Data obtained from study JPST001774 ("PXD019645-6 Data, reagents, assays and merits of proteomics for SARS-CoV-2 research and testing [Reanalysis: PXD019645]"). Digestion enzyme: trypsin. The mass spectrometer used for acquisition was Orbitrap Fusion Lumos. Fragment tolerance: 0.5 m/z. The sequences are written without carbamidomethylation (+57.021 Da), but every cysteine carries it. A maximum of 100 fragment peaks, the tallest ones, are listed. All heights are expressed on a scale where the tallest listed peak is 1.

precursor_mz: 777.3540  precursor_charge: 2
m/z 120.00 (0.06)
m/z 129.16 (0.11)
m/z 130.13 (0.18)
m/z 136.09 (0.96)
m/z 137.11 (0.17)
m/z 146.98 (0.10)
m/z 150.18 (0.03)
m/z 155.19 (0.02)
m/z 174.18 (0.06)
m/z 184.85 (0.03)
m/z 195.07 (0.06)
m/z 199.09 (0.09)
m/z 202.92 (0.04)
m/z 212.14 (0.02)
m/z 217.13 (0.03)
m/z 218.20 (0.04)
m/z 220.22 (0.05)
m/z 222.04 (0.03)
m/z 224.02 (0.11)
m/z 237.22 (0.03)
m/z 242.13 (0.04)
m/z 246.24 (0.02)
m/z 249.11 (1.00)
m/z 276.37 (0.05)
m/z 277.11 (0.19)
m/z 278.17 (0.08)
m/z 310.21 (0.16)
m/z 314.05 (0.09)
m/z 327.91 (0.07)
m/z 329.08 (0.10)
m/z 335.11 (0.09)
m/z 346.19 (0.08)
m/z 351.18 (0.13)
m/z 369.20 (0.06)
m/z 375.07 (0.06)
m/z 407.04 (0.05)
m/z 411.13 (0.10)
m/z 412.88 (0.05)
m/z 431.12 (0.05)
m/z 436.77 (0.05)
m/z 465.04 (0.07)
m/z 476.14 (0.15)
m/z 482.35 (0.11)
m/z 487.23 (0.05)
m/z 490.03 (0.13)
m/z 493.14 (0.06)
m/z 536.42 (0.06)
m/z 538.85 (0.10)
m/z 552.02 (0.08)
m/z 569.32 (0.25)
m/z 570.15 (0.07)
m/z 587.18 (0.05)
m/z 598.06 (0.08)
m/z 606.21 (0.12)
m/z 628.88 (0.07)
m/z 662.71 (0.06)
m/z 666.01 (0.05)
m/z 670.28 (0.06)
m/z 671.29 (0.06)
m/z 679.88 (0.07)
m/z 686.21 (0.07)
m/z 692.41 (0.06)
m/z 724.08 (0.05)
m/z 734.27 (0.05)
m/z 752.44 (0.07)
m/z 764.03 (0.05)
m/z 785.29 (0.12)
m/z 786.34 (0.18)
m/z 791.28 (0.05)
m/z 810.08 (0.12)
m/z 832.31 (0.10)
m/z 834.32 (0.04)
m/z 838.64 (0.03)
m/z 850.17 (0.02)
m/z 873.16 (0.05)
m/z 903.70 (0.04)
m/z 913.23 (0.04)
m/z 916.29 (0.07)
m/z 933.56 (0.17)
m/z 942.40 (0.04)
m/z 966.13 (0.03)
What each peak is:
mz,ion
120.00,F immonium
129.16,y1-18
130.13,y1-17
136.09,Y immonium
146.98,y1
249.11,a2
277.11,b2
310.21,y2
411.13,y3
482.35,y4
493.14,b4
569.32,y5
570.15,y5 M+1
670.28,y6
785.29,y7
ID: LYESEFDTSATYK - almost certain
Mods: none; Monoisotopic mass: 1552.6933 Da; Bonds covered: 9 of 12; Precursor neutral mass: 1552.693 Da